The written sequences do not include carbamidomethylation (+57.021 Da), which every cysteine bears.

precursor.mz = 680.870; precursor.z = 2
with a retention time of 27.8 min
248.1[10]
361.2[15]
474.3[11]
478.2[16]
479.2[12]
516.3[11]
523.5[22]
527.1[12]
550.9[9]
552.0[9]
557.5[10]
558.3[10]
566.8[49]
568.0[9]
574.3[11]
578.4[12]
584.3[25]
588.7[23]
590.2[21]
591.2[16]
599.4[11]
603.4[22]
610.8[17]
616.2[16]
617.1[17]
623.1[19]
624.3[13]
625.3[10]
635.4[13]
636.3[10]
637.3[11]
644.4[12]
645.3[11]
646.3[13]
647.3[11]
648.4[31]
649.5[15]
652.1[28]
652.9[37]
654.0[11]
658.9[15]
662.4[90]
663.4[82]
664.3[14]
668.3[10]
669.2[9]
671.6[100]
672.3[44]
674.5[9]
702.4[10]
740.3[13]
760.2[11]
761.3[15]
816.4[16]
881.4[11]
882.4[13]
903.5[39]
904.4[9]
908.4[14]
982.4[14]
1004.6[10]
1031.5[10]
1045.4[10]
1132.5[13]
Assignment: EVTQSNVEIITK
Confidence: 99%
Molecular formula: C58H101N15O22 | Intensity explained: 28% | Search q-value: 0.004 | Measured neutral mass: 1359.725 Da | Stretches of unproven order: E1-V2, T11-K12
Peaks accounted for: 248.1 y2 | 361.2 y3 | 474.3 y4 | 516.3 y9++ | 566.8 y10++ | 603.4 y5 | 671.6 parent-H2O++ | 702.4 y6 | 740.3 b7-H2O | 816.4 y7 | 903.5 y8 | 904.4 y8 M+1 | 982.4 b9-H2O | 1031.5 y9 | 1132.5 y10

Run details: Conditions of this sample: run type: standard; material: synthetic tryptic peptide pool. Mass spectrometer Orbitrap Fusion ETD, fragmentation CID. Fragments were measured at unit resolution, so match them within 0.5 m/z. Source: synthetic peptides.